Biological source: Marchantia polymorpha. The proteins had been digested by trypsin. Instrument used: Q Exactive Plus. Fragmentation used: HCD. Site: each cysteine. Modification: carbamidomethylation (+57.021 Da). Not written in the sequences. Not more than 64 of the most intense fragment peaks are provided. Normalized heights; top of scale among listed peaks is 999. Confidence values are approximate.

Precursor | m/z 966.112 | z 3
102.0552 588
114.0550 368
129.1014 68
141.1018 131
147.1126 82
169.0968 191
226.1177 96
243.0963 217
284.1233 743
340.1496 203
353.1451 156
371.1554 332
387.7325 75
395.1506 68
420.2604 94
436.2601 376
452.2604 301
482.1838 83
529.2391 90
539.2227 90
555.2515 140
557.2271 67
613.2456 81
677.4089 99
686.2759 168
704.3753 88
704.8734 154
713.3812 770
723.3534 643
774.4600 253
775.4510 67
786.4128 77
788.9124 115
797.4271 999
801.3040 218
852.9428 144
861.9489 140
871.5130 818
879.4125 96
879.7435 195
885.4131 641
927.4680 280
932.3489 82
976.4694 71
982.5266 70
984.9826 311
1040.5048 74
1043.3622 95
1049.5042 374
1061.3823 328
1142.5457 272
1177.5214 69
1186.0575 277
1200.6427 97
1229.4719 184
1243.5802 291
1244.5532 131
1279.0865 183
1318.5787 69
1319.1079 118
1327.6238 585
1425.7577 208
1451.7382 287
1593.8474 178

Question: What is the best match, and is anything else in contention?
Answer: [+42.0106]-AEPADSWEDMEPAPQSNQPPPKPAHK (prob. 99%)

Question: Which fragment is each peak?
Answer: 147.1126 -> y1 +K | 452.2604 -> y4 +PAH | 677.4089 -> y6 +PK | 774.4600 -> y7 +P | 387.7325 -> y7^2+ | 871.5130 -> y8 +P | 436.2601 -> y8^2+ | 1200.6427 -> y11 +SNQ | 1425.7577 -> y13 +PQ | 713.3812 -> y13^2+ | 1593.8474 -> y15 +PA | 797.4271 -> y15^2+ | 861.9489 -> y16^2+ +E | 927.4680 -> y17^2+ +M | 984.9826 -> y18^2+ +D | 1049.5042 -> y19^2+ +E | 1142.5457 -> y20^2+ +W | 1186.0575 -> y21^2+ +S | 1243.5802 -> y22^2+ +D | 1279.0865 -> y23^2+ +A | 1327.6238 -> y24^2+ +P | 885.4131 -> y24^3+ | 114.0550 -> b1 +[+42.0106]-A | 243.0963 -> b2 +E | 340.1496 -> b3 +P | 613.2456 -> b6 +ADS | 129.1014 -> y1-H2O | 704.3753 -> y13-H2O^2+ | 704.8734 -> y13-NH3^2+ | 788.9124 -> y15-NH3^2+ | 852.9428 -> y16-H2O^2+ | 976.4694 -> y18-NH3^2+ | 1040.5048 -> y19-H2O^2+ | 1319.1079 -> y24-NH3^2+ | 141.1018 -> internal PA-CO | 169.0968 -> internal PA | 226.1177 -> internal PQ | 284.1233 -> internal PAD | 371.1554 -> internal PADS | 420.2604 -> internal PPPK | 555.2515 -> internal PQSNQ | 686.2759 -> internal PADSWE | 102.0552 -> Imm-E